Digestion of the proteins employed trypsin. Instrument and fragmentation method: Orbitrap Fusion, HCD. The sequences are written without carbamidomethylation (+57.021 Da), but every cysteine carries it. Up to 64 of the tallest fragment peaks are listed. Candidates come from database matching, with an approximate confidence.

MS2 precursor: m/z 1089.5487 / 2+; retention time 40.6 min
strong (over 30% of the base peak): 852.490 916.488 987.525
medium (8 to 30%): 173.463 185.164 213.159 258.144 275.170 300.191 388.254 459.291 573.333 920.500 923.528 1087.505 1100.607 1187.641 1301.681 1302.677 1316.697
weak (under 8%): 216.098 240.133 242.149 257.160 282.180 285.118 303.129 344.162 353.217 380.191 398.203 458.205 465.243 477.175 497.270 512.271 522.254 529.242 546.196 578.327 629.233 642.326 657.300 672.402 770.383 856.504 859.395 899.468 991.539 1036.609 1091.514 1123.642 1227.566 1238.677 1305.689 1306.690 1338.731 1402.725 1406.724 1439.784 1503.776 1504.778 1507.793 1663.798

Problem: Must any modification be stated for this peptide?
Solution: Yes. Modification list: oxidation on M15.

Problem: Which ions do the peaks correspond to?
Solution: 275.170: y2, 388.254: y3, 459.291: y4, 573.333: y5, 672.402: y6, 916.488: y8, 987.525: y9, 1100.607: y10, 1187.641: y11, 1301.681: y12, 1402.725: y13, 1503.776: y14, 1663.798: y15, 213.159: b2, 300.191: b3, 257.160: y2-H2O, 258.144: y2-NH3, 852.490: y8-CH4SO, 899.468: y8-NH3, 923.528: y9-CH4SO, 1036.609: y10-CH4SO, 1123.642: y11-CH4SO, 1338.731: y13-CH4SO, 1439.784: y14-CH4SO, 282.180: b3-H2O, 353.217: b4-H2O, 497.270: b6-H2O, 657.300: b7-H2O, 859.395: b9-H2O, 185.164: a2, 216.098: internal TN, 242.149: internal LQ, 285.118: internal TNS-H2O, 303.129: internal TNS, 344.162: internal PM(+15.99)V, 458.205: internal PM(+15.99)VN, 477.175: internal CTTN, 529.242: internal PM(+15.99)VNA, 642.326: internal PM(+15.99)VNAL, 1302.677: y12 M+1, 1504.778: y14 M+1

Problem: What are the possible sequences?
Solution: IVSAGSCTTNSLAPM(+15.99)VNALQK [high, 99%]

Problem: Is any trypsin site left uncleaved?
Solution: No missed sites.

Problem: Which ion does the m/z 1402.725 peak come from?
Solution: The ion at m/z 1402.725 is y13, corresponding to the last 13 residues (TNSLAPMVNALQK), charge 1+.

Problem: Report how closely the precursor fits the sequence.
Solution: The calculated m/z is 1089.5483, so the error is +0.4 ppm.